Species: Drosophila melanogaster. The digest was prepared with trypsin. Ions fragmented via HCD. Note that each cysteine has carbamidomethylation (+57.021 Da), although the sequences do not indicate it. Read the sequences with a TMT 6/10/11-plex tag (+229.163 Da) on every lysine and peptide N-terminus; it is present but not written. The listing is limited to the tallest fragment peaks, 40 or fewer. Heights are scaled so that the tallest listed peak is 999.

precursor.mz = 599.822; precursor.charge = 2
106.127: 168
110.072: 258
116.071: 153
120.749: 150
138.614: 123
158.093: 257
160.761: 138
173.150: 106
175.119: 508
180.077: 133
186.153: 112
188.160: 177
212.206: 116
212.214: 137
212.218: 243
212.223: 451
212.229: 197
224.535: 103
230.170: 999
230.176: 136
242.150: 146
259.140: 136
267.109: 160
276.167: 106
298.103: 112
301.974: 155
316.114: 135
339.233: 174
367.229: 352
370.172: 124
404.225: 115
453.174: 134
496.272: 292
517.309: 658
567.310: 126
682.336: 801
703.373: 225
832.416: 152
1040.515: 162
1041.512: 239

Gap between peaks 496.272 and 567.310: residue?
The gap equals 71.038 and corresponds to alanine (A), which has a residue mass of 71.037.

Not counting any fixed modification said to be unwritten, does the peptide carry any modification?
No.

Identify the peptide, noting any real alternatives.
HEADIQTR
Chance of being right: 0.99

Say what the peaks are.
ion	m/z
y1	175.119
y2	276.167
y3	404.225
y4	517.309
y6	703.373
y7	832.416
b1	367.229
b2	496.272
b3	567.310
b4	682.336
y1-NH3	158.093
y2-NH3	259.140
a1	339.233
int(IQ)	242.150
int(EAD-H2O)	298.103
int(EAD)	316.114
immonium H	110.072
whole tag	230.170